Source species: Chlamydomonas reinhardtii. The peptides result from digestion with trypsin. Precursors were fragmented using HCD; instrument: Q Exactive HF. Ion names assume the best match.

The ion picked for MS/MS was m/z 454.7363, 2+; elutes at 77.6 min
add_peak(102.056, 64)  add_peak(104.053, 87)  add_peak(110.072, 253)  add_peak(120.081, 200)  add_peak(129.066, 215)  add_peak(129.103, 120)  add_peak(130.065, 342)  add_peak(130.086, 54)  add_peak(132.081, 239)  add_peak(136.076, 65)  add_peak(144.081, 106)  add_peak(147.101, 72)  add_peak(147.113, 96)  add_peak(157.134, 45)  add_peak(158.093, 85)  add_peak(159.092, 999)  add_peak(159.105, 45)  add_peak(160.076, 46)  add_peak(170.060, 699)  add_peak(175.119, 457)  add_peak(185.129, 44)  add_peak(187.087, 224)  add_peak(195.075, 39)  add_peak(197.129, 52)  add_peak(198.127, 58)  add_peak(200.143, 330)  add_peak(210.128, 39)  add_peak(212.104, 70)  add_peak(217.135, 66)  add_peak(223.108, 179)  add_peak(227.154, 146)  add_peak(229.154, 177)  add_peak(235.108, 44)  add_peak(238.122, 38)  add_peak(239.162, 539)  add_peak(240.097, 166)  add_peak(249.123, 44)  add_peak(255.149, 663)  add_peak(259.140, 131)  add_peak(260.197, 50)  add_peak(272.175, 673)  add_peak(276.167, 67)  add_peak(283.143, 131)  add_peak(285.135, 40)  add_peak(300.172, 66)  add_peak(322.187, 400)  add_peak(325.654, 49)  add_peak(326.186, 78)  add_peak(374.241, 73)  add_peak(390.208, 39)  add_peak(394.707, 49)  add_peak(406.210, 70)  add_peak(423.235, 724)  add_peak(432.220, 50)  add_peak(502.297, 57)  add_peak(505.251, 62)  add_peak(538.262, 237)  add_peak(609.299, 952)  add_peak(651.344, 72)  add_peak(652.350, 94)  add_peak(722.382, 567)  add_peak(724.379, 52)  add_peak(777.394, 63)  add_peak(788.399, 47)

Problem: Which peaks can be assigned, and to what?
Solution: {"immonium W": 159.092, "y5": 609.299, "y3": 423.235, "a2": 272.175, "y6": 722.382, "y1": 175.119, "y4": 538.262, "immonium F": 120.081, "y2-NH3": 259.140, "y1-NH3": 158.093, "y3-NH3": 406.210, "y2": 276.167, "b2": 300.172, "LA-CO internal": 157.134, "LA internal": 185.129, "FT internal": 249.123}

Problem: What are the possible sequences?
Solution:
1) WLADFTR | 99%

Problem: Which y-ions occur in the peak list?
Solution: y1, y2, y3, y4, y5 and y6.

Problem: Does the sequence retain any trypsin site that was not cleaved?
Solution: Missed cleavages: none.